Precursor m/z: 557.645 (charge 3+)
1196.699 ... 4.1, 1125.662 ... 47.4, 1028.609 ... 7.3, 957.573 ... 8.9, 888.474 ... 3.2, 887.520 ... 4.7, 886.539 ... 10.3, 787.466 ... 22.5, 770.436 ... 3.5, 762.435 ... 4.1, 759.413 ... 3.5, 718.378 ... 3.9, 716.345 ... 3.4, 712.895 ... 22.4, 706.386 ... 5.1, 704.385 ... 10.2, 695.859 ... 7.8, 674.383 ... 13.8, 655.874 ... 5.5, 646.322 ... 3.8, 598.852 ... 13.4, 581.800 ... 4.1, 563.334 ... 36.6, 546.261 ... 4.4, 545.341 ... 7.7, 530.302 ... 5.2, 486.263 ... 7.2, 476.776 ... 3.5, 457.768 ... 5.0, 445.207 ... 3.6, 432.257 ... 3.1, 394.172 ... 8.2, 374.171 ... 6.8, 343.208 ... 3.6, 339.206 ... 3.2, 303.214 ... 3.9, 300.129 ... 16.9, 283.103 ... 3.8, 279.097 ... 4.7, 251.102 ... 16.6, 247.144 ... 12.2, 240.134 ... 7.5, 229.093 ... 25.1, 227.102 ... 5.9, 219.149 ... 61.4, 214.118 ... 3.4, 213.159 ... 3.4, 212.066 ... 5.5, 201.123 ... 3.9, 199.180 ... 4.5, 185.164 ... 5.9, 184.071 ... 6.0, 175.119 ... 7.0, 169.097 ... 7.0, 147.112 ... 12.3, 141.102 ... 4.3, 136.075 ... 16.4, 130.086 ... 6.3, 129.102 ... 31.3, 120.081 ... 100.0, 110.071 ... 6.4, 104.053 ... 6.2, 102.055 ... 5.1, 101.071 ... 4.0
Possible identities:
#1 FVNNAPAAVLELERK (0.50)
#2 FVNNAPAAVIELERK (0.50)
Leucine and isoleucine cannot be told apart here.
Assignments, taking the likeliest candidate:
147.112 → y1
303.214 → y2
432.257 → y3
545.341 → y4
674.383 → y5
787.466 → y6
886.539 → y7
957.573 → y8
1028.609 → y9
1125.662 → y10
563.334 → y10(2+)
1196.699 → y11
598.852 → y11(2+)
655.874 → y12(2+)
712.895 → y13(2+)
762.435 → y14(2+)
247.144 → b2
546.261 → b5
129.102 → y1-18
130.086 → y1-17
770.436 → y6-17
704.385 → y13-17(2+)
219.149 → a2
141.102 → int AP-28
169.097 → int AP
185.164 → int VL-28
213.159 → int VL
214.118 → int VN
229.093 → int NN
240.134 → int APA
300.129 → int NNA
102.055 → imm(E)
120.081 → imm(F)

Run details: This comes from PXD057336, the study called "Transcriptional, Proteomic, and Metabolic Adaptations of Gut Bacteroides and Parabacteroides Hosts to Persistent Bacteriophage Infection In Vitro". Proteins were digested with trypsin. Fragmentation: HCD; instrument: Orbitrap Exploris 480.